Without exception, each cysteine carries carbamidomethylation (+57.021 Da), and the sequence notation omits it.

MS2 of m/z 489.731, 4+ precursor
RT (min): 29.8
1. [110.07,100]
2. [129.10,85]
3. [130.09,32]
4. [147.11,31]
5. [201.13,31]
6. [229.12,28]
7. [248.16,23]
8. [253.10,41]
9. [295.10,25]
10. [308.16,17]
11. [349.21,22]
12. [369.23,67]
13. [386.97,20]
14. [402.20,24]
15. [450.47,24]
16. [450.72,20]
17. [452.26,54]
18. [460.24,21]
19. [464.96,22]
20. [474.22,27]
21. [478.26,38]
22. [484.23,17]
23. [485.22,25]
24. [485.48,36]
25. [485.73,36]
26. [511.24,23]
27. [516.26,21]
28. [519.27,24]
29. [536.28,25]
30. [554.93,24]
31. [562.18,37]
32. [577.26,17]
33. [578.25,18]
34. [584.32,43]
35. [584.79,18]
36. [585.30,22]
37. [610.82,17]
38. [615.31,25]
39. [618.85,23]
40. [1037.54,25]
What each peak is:
147.11	y1 +K
248.16	y2 +T
349.21	y3 +T
478.26	y4 +E
615.31	y5 +H
308.16	y5++
402.20	y7++ +ST
516.26	y9++ +LD
584.79	y10++ +H
474.22	y12+++ +HD
450.47	y15++++ +HLQ
295.10	b2 +[+42.0106]-DH
577.26	b9++
129.10	y1-H2O
130.09	y1-NH3
460.24	y4-H2O
485.22	precursor-H2O++++
485.48	precursor-NH3++++
201.13	int. LD-CO
229.12	int. LD
253.10	int. HD
110.07	H immonium
450.72	y15++++ 13C
485.73	precursor-NH3++++ 13C
Sequence: [+42.0106]-DHLQHDHLDSTHETTK, probability 99%
Elemental formula: C81H122N26O31
Calculated monoisotopic mass: 1954.8769 Da
Explained intensity: 63%
Cleavages seen: 11 of 15
Protein: Cyclic AMP-responsive element-binding protein 3-like protein 1 (CREB3L1, Q96BA8)
Protein's organism: Homo sapiens
Neutral mass: 1954.895 Da
Residues the ladder does not order: L3-Q4, H5-D6, L8-D9, S10-T11

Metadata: Material from Homo sapiens was analysed. Protease: trypsin. MS/MS fragmentation: HCD.